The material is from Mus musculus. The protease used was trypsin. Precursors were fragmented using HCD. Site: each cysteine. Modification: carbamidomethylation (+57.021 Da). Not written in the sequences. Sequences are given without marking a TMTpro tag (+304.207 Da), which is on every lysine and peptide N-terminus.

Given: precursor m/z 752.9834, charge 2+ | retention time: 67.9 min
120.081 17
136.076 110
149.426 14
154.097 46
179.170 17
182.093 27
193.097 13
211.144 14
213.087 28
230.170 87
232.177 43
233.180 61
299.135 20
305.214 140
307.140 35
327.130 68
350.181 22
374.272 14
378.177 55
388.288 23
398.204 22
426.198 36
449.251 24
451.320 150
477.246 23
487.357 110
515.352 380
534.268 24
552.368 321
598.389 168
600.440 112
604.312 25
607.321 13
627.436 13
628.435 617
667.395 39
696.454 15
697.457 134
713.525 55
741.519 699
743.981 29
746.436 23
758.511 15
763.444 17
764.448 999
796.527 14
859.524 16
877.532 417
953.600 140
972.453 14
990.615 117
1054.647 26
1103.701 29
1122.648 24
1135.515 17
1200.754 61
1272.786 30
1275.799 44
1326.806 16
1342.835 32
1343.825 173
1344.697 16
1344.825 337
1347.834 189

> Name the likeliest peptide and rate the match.
PLILPDTK
Confidence in the match: 90%

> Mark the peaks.
451.320 is y1, 552.368 is y2, 667.395 is y3, 764.448 is y4, 877.532 is y5, 990.615 is y6, 1103.701 is y7, 515.352 is b2, 628.435 is b3, 741.519 is b4, 953.600 is b6, 1054.647 is b7, 746.436 is y4-H2O, 859.524 is y5-H2O, 374.272 is a1, 487.357 is a2, 600.440 is a3, 713.525 is a4, 743.981 is precursor-H2O^2, 211.144 is LP internal, 213.087 is PD internal, 305.214 is cleaved tag

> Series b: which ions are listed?
b2, b3, b4, b6 and b7.